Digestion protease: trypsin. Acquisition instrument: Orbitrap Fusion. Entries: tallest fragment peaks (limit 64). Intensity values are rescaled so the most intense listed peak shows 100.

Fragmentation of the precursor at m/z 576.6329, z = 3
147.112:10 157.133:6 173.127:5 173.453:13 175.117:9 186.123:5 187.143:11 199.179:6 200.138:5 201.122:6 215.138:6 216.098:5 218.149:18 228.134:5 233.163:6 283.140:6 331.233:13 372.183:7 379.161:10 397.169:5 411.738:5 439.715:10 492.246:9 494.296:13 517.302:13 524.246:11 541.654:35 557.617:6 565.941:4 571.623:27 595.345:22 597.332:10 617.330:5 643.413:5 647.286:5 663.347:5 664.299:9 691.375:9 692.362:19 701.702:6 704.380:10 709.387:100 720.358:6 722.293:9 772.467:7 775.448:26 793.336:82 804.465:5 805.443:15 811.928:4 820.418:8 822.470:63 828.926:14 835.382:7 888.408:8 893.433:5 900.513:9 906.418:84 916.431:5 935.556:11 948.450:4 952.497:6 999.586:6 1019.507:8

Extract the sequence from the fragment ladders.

A neutral mass of 1726.877 Da follows from the precursor at m/z 576.6329 with charge 3+.

Stepping through the y ions from the C-terminus, beginning from water plus a proton (19.018):
y1 147.112: +128.094 = K
y2 218.149: +71.037 = A
y3 331.233: +113.084 = L/I
y4 494.296: +163.063 = Y
y5 595.345: +101.049 = T
y6 709.387: +114.042 = N
y7 822.470: +113.083 = L/I
y8 935.556: +113.086 = L/I
Remaining mass between the last y ion and MH+: 792.33 = a gap (residues unknown)

b series from the N-terminal end, starting value H+ (1.007):
b 372.183: +371.176 = a gap (residues unknown)
b 664.299: +292.116 = a gap that fits E + Y (order open)
b 793.336: +129.037 = E
b 906.418: +113.082 = L/I
b 1019.507: +113.089 = L/I

So far the sequence reads <gap 371.176><gap 292.116>ELLNTYLAK, with masses in place of the unread parts. Leu and Ile weigh the same, so both are written L.

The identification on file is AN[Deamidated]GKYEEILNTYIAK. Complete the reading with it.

The gap of 371.176 is AN[Deamidated]GK, calculated 371.180.
The gap of 292.116 is YE, calculated 292.106.
Whole peptide: calculated 1726.878 Da, measured 1726.877.

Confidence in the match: 98%
Annotation:
709.387	y6
906.418	b8
793.336	b7
822.470	y7
595.345	y5
692.362	y6-NH3
218.149	y2
805.443	y7-NH3
828.926	y14++
331.233	y3
494.296	y4
935.556	y8
379.161	int. NTY
147.112	y1
597.332	y10++
691.375	y6-H2O
492.246	int. LNTY
664.299	b6
820.418	y14-NH3++
888.408	b8-H2O
1019.507	b9
372.183	b4
201.122	y2-NH3
216.098	a3
397.169	b7++
804.465	y7-H2O
186.123	int. GK
200.138	y2-H2O
228.134	int. LN
411.738	y7++